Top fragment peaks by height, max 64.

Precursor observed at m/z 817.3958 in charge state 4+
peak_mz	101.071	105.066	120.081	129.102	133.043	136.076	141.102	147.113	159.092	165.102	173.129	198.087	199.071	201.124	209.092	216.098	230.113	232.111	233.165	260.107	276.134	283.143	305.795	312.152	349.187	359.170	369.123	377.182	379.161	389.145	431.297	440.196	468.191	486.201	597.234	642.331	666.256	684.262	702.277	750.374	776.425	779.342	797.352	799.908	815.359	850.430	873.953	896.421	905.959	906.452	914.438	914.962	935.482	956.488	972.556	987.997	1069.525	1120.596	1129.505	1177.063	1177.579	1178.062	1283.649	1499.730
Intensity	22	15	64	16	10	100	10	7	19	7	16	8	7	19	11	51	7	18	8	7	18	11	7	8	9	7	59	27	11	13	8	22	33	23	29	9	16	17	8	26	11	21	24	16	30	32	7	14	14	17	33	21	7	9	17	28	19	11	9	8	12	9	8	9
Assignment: EPC[+57.0215]VESLVSQYFQTVTDYGKDLM[+15.9949]EK[+57.0215]VK
Probability: 0.65
Interpreted peaks: 136.076 immonium Y | 120.081 immonium F | 369.123 b3-H2O | 216.098 int. SQ | 468.191 b4-H2O | 914.438 b8 | 850.430 y14++ | 815.359 b7 | 597.234 b5-H2O | 987.997 y16++ | 377.182 int. FQT | 750.374 y12++ | 797.352 b7-H2O | 486.201 b4 | 101.071 immonium Q | 1069.525 y17++ | 201.124 int. SL | 232.111 int. C[+57.0215]V-CO | 276.134 int. FQ | 684.262 b6-H2O | 799.908 y13++ | 129.102 y1-H2O | 173.129 int. SL-CO | 896.421 b8-H2O | 905.959 y15-NH3++ | 389.145 int. C[+57.0215]VE | 379.161 int. SQY | 1120.596 y9 | 209.092 b2-H2O | 133.043 immonium C(cam) | 1129.505 b10 | 642.331 y10++ | 349.187 int. YGK | 1499.730 y12 | 702.277 b6 | 1177.063 y19++ | 1283.649 y10 | 431.297 y3 | 198.087 int. SQ-H2O | 260.107 int. C[+57.0215]V | 147.113 y1 | 359.170 int. FQT-H2O | 230.113 int. QT | 935.482 y7

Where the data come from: The sample was sourced from Homo sapiens. The sample: material: HDL from plasma; clinical group: hemodialysis, non-diabetic. Proteolysis: trypsin. The instrument in this experiment was Q Exactive.